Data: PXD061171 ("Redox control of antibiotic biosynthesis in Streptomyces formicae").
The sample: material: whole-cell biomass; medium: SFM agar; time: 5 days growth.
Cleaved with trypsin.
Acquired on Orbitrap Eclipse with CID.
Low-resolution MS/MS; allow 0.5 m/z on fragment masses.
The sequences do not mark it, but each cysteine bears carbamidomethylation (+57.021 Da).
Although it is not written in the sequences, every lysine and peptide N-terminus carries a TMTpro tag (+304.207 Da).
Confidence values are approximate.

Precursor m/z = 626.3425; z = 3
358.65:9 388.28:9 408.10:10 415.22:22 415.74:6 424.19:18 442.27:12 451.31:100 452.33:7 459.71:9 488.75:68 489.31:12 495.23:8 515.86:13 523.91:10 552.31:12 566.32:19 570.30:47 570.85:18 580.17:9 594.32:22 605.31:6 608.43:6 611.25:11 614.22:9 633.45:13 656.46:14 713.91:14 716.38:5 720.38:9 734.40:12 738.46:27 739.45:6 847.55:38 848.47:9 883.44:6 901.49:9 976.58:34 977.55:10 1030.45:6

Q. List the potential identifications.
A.
* TQVTIEYDGDK: confident

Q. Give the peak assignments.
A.
- 424.19: b5++
- 442.27: y5-H2O++
- 451.31: y1
- 452.33: y1 iso1
- 488.75: b6++
- 515.86: y6++
- 566.32: y2
- 570.30: b7++
- 633.45: b3
- 656.46: b9++
- 713.91: b10++
- 716.38: b4-H2O
- 720.38: y4-H2O
- 734.40: b4
- 738.46: y4
- 739.45: y4 iso1
- 847.55: b5
- 848.47: b5 iso1
- 883.44: y5-H2O
- 901.49: y5
- 976.58: b6
- 977.55: b6 iso1
- 1030.45: y6

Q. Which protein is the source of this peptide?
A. S-adenosylmethionine synthase (metK, A0ABY3WMX8), residues 182 to 192.

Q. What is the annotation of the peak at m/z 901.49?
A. At m/z 901.49 the ion is y5, which denotes the last 5 residues (YDGDK), charge 1+.